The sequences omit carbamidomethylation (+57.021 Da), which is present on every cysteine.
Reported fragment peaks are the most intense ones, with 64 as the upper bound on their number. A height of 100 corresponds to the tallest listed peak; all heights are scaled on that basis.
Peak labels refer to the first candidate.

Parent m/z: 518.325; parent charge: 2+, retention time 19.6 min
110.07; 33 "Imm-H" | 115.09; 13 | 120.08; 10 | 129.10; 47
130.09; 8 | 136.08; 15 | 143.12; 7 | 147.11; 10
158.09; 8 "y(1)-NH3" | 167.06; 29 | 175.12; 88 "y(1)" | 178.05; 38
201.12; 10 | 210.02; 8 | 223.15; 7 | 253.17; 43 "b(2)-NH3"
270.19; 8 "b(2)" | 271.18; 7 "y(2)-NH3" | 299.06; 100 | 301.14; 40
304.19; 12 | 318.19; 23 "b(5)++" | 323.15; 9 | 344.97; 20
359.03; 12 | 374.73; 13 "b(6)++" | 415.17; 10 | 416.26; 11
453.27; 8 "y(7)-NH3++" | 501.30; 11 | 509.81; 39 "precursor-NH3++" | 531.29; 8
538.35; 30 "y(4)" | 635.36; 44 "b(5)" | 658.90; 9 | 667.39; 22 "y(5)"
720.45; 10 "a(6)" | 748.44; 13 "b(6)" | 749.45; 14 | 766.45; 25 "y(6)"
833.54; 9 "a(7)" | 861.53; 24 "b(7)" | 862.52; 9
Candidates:
1. IRVEHIIR, 99%
Modifications: none
Formula: C46H82N16O11
Monoisotopic mass: 1034.6349 Da
Intensity explained: 49%
Bond coverage: 6 of 7
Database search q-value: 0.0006
Protein's organism: Homo sapiens
Stretches of unproven order: I1-R2

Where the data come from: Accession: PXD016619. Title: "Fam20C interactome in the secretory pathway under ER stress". The specimen is from Homo sapiens. Recorded for this sample: strain: HepG2; material: cells; genotype: FLAG-tagged Fam20C overexpression; extract: anti-FLAG immunoprecipitation, in-gel digest. Enzyme used for proteolysis: trypsin. Precursors were fragmented using HCD; instrument: Q Exactive.